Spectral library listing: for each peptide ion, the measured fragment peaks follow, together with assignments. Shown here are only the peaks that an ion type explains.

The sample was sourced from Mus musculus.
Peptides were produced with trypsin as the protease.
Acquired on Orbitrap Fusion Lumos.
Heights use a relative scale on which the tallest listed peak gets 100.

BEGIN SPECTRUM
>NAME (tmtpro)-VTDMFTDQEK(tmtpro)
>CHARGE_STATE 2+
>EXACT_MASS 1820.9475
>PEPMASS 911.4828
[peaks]
[305.214] 66 = whole tag
[376.287] 47 = a1
[404.283] 83 = b1
[451.319] 67 = y1
[505.330] 21 = b2
[580.363] 30 = y2
[620.357] 100 = b3
[690.409] 7 = y3-H2O
[691.394] 23 = y3-NH3
[708.420] 47 = y3
[751.397] 40 = b4
[823.447] 24 = y4
[870.471] 12 = a5
[898.466] 34 = b5
[924.494] 31 = y5
[999.512] 13 = b6
[1071.563] 19 = y6
[1114.540] 61 = b7
[1202.603] 23 = y7
[1242.598] 17 = b8
[1317.631] 9 = y8
[1371.640] 20 = b9
[1418.676] 22 = y9
END SPECTRUM
ID confidence: 0.99

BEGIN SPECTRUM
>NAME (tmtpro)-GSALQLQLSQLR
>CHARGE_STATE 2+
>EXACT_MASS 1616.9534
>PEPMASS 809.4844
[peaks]
[175.118] 71 = y1
[242.149] 22 = LQ internal
[271.175] 18 = y2-NH3
[288.202] 18 = y2
[305.213] 37 = whole tag
[362.235] 27 = b1
[449.267] 26 = b2
[503.292] 22 = y4
[520.304] 44 = b3
[616.376] 21 = y5
[633.388] 56 = b4
[744.433] 28 = y6
[761.446] 100 = b5
[857.520] 34 = y7
[874.529] 60 = b6
[967.567] 17 = y8-H2O
[985.573] 43 = y8
[1002.586] 46 = b7
[1098.658] 24 = y9
[1115.671] 17 = b8
[1169.694] 24 = y10
[1256.731] 26 = y11
END SPECTRUM
ID confidence: 0.99